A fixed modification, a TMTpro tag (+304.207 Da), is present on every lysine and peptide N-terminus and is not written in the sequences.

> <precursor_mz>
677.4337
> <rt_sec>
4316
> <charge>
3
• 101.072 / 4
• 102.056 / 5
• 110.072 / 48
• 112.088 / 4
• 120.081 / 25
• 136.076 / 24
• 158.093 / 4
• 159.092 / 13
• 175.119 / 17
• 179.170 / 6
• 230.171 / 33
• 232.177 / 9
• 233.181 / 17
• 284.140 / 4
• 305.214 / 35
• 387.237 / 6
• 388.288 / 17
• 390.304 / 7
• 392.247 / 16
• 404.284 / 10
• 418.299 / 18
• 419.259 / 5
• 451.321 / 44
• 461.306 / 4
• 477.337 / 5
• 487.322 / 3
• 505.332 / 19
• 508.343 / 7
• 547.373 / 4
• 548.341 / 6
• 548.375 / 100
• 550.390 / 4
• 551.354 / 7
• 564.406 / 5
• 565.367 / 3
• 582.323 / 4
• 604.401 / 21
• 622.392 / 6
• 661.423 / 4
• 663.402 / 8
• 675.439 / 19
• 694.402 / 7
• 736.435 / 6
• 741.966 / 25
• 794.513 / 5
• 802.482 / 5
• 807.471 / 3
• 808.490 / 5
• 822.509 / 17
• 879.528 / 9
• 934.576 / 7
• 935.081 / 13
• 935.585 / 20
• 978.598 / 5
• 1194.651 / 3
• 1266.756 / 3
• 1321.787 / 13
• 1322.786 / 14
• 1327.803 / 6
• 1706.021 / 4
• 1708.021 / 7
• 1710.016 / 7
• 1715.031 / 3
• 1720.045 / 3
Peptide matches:
1. SIVAFLKDPK, near certain
Modified residues: only the fixed ones; Molecular formula: C77[13C]21H163N15[15N]6O23; Explained intensity: 48%; Bond coverage: 9 of 9; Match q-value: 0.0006; Protein: Protein disulfide-isomerase A5 (Pdia5, Q921X9); Residues: 128-137
What each peak is:
548.375 → y2
451.321 → y1
305.214 → cleaved tag
741.966 → b8++
120.081 → immonium F
604.401 → b3
935.585 → b6
505.332 → b2
675.439 → b4
822.509 → b5
392.247 → b1
663.402 → y3
548.341 → int(KD)
808.490 → int(FLKD)
477.337 → a2
794.513 → a5
661.423 → int(LKD)
487.322 → b2-H2O

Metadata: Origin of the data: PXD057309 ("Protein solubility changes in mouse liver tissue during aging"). The biological material was derived from Mus musculus. Recorded for this sample: run type: fraction series; material: liver; fraction: 22. The protease here was trypsin. Fragmentation: HCD; instrument: Orbitrap Exploris 480.